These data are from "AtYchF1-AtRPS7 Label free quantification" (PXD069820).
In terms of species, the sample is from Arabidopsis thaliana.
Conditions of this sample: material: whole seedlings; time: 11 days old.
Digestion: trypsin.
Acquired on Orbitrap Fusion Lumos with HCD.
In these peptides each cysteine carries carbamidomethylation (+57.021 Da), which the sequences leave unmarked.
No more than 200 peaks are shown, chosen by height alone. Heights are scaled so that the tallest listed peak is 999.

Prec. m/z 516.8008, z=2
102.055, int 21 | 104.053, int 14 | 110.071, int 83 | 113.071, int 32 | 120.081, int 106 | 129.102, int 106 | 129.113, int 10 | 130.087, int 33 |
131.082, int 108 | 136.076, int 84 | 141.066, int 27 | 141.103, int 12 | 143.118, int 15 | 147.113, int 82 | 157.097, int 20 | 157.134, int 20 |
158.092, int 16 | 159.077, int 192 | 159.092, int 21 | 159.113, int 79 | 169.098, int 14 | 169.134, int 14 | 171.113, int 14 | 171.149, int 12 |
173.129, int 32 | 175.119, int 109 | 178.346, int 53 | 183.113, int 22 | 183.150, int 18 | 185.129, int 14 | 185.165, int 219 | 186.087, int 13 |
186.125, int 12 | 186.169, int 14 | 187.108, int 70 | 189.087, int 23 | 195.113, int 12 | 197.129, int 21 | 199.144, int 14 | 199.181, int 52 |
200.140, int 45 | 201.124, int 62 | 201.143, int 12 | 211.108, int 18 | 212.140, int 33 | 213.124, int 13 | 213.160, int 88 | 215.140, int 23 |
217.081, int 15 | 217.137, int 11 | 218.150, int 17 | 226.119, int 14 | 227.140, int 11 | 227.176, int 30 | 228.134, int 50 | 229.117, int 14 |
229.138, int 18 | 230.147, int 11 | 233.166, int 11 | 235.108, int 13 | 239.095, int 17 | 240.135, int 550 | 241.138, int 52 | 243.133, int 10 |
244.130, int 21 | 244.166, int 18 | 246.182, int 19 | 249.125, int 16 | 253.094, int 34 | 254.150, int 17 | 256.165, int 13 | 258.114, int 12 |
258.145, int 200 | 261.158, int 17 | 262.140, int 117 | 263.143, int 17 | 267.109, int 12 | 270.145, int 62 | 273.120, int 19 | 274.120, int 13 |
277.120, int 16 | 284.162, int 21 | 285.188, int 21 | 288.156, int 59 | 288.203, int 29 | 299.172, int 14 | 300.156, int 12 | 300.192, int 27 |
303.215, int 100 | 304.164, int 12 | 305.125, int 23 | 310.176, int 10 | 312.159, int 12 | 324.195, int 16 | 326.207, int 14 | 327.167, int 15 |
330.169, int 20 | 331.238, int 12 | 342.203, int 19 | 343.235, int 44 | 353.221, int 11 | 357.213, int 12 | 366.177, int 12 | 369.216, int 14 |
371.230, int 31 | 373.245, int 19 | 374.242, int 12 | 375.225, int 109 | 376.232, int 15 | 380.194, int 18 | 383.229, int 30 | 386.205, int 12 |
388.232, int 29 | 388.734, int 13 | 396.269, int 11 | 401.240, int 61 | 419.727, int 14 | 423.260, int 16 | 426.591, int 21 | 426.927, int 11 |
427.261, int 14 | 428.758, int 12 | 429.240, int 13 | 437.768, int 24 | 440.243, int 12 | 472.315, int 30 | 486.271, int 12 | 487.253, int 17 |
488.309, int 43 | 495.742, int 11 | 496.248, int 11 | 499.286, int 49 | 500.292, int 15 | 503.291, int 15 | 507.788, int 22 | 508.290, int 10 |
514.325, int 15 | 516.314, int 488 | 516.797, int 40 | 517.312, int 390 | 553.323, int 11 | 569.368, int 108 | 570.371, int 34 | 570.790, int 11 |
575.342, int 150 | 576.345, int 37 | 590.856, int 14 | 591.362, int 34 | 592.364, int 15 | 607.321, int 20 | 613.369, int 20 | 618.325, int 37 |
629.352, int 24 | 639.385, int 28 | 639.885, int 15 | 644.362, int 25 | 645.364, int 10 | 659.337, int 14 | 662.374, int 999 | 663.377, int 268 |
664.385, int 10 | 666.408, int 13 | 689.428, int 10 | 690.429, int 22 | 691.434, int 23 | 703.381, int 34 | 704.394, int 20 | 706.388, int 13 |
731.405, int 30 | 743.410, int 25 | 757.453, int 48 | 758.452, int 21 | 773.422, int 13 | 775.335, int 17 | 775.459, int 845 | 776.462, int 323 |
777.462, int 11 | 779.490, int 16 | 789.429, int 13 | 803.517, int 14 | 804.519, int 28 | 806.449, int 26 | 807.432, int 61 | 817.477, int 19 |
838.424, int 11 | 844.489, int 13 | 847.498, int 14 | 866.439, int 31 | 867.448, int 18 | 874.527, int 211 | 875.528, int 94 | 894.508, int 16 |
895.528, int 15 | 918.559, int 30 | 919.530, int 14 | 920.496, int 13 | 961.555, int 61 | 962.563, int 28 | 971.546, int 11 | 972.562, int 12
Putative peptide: ASVISSLLDK (99%)
PTMs: none | Elemental formula: C45H81N11O16 | Calculated mass: 1031.5863 Da | Error: +0.7 ppm | Intensity explained: 60% | Backbone bonds with an ion: 9 of 9 | Order not shown by the fragments: none
Assignments: 129.10 -> y1-H2O, 130.09 -> y1-NH3, 131.08 -> a2, 141.07 -> b2-H2O, 147.11 -> y1, 159.08 -> b2, 159.11 -> int(SV-CO), 169.10 -> int(SV-H2O), 173.13 -> int(IS-CO), 183.11 -> int(IS-H2O), 185.17 -> int(VI-CO), 186.17 -> int(VI-CO) 13C, 187.11 -> int(SV), 199.18 -> int(LL-CO), 201.12 -> int(IS), 213.16 -> int(VI), 227.18 -> int(LL), 229.12 -> int(LD), 240.14 -> b3-H2O, 241.14 -> b3-H2O 13C, 244.13 -> y2-H2O, 258.15 -> b3, 262.14 -> y2, 263.14 -> y2 13C, 270.15 -> int(ISS-H2O), 288.16 -> int(ISS), 300.19 -> int(SVI), 342.20 -> int(LLD), 343.24 -> a4, 353.22 -> b4-H2O, 357.21 -> y3-H2O, 371.23 -> b4, 375.23 -> y3, 376.23 -> y3 13C, 388.23 -> y7++, 388.73 -> y7++ 13C, 401.24 -> int(ISSL), 428.76 -> y8-H2O++, 437.77 -> y8++, 488.31 -> y4, 575.34 -> y5, 576.35 -> y5 13C, 644.36 -> y6-H2O, 645.36 -> y6-H2O 13C, 662.37 -> y6, 663.38 -> y6 13C, 664.39 -> y6 13C2, 757.45 -> y7-H2O, 758.45 -> y7-H2O 13C, 775.46 -> y7, 776.46 -> y7 13C, 777.46 -> y7 13C2, 874.53 -> y8, 875.53 -> y8 13C, 961.56 -> y9, 962.56 -> y9 13C